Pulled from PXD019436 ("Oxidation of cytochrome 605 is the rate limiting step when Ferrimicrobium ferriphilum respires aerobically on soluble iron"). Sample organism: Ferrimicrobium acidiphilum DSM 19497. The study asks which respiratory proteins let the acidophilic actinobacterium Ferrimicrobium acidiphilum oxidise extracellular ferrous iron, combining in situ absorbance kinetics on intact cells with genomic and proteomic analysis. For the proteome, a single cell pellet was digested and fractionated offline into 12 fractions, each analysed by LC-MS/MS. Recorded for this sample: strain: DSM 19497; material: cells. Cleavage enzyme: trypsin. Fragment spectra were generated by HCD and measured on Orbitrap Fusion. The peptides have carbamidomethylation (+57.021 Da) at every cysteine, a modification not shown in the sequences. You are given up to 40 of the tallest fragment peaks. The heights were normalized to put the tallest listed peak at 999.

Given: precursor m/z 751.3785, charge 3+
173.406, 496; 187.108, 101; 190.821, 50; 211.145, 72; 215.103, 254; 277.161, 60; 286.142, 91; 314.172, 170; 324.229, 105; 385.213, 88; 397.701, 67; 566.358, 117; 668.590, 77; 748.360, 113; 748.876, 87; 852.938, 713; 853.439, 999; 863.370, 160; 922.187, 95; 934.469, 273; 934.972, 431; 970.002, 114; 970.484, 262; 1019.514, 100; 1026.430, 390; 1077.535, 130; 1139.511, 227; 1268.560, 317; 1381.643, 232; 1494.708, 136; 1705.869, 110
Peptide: VDVAYPLLLELYDDYASHR (secure)
Modified residues: none; Formula: C104H154N24O32; Calculated mass: 2251.1161 Da; Share of listed intensity explained: 73%; Backbone bonds with an ion: 9 of 18; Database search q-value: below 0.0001; Taxon: Ferrimicrobium acidiphilum; Residues the ladder does not order: V1-D2, P6-L8, D13-R19
Marked peaks: {"y14^2+ M+1": 853.439, "y14^2+": 852.938, "y15^2+ M+1": 934.972, "y8": 1026.430, "y10": 1268.560, "y15^2+": 934.469, "b2": 215.103, "y11": 1381.643, "y9": 1139.511, "b3": 314.172, "y7": 863.370, "internal-PLLLE": 566.358, "internal-PLL": 324.229, "a2": 187.108, "y17^2+": 1019.514, "internal-DVA": 286.142, "b4": 385.213, "internal-PL": 211.145}